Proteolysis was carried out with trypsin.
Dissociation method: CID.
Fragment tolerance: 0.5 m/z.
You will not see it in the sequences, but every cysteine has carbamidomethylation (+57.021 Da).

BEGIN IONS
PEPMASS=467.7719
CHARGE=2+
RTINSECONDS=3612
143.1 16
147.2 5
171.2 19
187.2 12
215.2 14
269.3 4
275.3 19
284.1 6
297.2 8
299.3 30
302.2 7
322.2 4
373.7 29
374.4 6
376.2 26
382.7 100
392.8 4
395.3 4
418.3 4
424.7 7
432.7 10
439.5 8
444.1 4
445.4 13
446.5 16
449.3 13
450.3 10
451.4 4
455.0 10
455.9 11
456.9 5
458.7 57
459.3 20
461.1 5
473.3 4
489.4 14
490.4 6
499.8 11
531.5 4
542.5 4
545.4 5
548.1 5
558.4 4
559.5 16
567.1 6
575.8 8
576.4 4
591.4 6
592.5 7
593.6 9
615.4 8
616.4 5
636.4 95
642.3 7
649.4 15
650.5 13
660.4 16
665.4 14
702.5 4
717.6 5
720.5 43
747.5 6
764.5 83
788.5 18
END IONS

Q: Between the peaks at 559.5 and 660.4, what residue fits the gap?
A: Between the peaks lies a gap of 100.9, matching threonine (T), for which the residue mass is 101.0.

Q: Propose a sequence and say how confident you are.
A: GIQFITGAK
Match confidence: confident, 99%

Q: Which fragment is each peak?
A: 382.7 [y(7)++]; 636.4 [y(6)]; 764.5 [y(7)]; 458.7 [p-H2O++]; 299.3 [b(3)]; 376.2 [y(4)]; 171.2 [b(2)]; 275.3 [y(3)]; 788.5 [b(8)]; 660.4 [b(6)]; 143.1 [a(2)]; 446.5 [b(4)]; 559.5 [b(5)]; 489.4 [y(5)]; 439.5 [y(8)++]; 747.5 [y(7)-NH3]; 490.4 [y(5) isotope]; 147.2 [y(1)]; 717.6 [b(7)]; 542.5 [b(5)-NH3]; 418.3 [a(4)]

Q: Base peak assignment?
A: The ion observed at m/z 382.7 is y(7)++. It represents the last 7 residues (QFITGAK), charge 2+.

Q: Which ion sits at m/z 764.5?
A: m/z 764.5 is y(7): the last 7 residues (QFITGAK), charge 1+.